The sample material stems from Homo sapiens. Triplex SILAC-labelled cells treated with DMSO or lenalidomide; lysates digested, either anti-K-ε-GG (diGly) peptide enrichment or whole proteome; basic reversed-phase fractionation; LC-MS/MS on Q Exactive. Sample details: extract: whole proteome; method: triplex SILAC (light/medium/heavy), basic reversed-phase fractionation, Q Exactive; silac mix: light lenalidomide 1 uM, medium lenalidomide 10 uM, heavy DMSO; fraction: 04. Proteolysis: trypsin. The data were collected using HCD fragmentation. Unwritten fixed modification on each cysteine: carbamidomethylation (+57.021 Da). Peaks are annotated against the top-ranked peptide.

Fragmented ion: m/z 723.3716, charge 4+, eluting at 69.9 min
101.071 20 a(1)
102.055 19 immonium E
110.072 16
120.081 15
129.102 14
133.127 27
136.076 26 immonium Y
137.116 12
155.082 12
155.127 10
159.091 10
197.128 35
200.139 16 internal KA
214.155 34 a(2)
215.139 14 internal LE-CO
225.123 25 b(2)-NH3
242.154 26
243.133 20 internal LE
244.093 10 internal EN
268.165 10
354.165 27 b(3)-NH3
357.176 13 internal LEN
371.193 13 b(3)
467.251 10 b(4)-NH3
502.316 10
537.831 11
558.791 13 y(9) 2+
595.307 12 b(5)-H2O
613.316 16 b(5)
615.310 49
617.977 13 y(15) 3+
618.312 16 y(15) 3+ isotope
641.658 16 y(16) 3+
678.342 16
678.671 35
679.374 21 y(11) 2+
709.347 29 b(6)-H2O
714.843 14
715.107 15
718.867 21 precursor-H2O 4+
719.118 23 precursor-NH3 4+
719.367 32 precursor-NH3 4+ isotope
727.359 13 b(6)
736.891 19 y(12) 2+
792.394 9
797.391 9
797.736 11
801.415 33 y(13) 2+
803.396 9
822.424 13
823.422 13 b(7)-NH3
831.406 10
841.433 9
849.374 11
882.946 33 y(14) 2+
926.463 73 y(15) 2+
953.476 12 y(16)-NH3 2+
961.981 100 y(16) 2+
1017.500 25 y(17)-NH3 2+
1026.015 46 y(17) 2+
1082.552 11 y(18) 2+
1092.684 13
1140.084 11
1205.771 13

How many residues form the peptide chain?
Residue count: 24.

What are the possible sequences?
QLELENLQASYEDLKAQSQEEIRR
Certainty: confident, 99%